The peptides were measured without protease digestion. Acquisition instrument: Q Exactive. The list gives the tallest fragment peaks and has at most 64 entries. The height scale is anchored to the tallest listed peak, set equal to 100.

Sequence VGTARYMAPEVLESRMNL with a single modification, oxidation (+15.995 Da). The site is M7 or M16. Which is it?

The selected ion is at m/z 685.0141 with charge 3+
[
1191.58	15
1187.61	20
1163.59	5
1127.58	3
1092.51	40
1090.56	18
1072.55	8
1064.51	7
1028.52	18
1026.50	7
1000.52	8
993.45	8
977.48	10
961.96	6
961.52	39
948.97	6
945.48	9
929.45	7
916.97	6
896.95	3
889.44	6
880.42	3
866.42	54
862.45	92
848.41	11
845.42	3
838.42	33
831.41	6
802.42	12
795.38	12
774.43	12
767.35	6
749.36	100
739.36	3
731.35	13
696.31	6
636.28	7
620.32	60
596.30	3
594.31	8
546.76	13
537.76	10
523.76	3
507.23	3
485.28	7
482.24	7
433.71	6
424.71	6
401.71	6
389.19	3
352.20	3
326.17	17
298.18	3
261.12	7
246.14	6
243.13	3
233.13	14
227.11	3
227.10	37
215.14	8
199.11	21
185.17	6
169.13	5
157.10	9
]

The ion evidence from y5 at 620.32, y6 at 749.36 and y7 at 862.45 matches a modified M7 and not a modification on M16. With the modification at M7, the peptide reads VGTARYM[Oxidation]APEVLESRMNL.

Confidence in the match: high, 99%
Labelled peaks: 157.10 = b2 | 199.11 = int. PE-CO | 215.14 = int. LE-CO | 227.10 = int. PE | 243.13 = int. LE | 246.14 = y2 | 326.17 = int. PEV | 389.19 = b7-H2O++ | 424.71 = b8-H2O++ | 433.71 = b8++ | 482.24 = b9++ | 485.28 = b5 | 537.76 = b10-H2O++ | 546.76 = b10++ | 594.31 = y10++ | 596.30 = b11++ | 620.32 = y5 | 731.35 = y6-H2O | 749.36 = y6 | 795.38 = b7 | 802.42 = b8-CH4SO | 838.42 = a8 | 845.42 = y7-NH3 | 848.41 = b8-H2O | 862.45 = y7 | 866.42 = b8 | 889.44 = y15-H2O++ | 916.97 = y16-CH4SO++ | 945.48 = y17-CH4SO++ | 948.97 = y16++ | 961.52 = y8 | 977.48 = y17++ | 1028.52 = b10-CH4SO | 1064.51 = a10 | 1072.55 = y9-H2O | 1090.56 = y9 | 1092.51 = b10 | 1127.58 = b11-CH4SO | 1163.59 = a11 | 1187.61 = y10 | 1191.58 = b11